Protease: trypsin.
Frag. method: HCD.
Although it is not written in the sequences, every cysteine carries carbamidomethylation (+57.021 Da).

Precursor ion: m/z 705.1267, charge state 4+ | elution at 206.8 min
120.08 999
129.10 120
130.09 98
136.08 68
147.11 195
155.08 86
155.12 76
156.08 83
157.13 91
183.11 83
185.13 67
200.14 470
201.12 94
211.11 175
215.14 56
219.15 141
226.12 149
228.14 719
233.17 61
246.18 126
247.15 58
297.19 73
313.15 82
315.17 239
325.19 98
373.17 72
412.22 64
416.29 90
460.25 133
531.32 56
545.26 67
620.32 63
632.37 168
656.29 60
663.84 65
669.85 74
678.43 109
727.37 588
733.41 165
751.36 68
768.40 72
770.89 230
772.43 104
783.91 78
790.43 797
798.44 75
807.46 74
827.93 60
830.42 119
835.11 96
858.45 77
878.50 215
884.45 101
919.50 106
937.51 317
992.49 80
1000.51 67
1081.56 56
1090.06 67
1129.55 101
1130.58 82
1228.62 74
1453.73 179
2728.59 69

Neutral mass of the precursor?
Taking the proton mass 1.00728 off the m/z and then multiplying by 4 gives 2816.478 Da.

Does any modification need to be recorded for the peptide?
No.

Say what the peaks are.
y1 at 147.11, y2 at 246.18, y4 at 416.29, y5 at 531.32, y6 at 632.37, y7 at 733.41, y8 at 790.43, y9 at 937.51, y21++ at 1090.06, y25+++ at 835.11, b2 at 228.14, b3 at 315.17, b4 at 412.22, b8 at 768.40, b18++ at 884.45, y1-H2O at 129.10, y1-NH3 at 130.09, y8-H2O at 772.43, y9-H2O at 919.50, y9-H2O++ at 460.25, y21-NH3++ at 1081.56, b2-NH3 at 211.11, b25-NH3++ at 1228.62, a2 at 200.14, PG internal at 155.08, LS-H2O internal at 183.11, LS internal at 201.12, IT internal at 215.14, PGA internal at 226.12, SPGA internal at 313.15, PGAV internal at 325.19, TGVD internal at 373.17, Imm-F at 120.08

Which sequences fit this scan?
NLSPGAVESDVRGITGVDLFGTTDAVVK 99%

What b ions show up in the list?
b2, b3, b4, b8 and b18.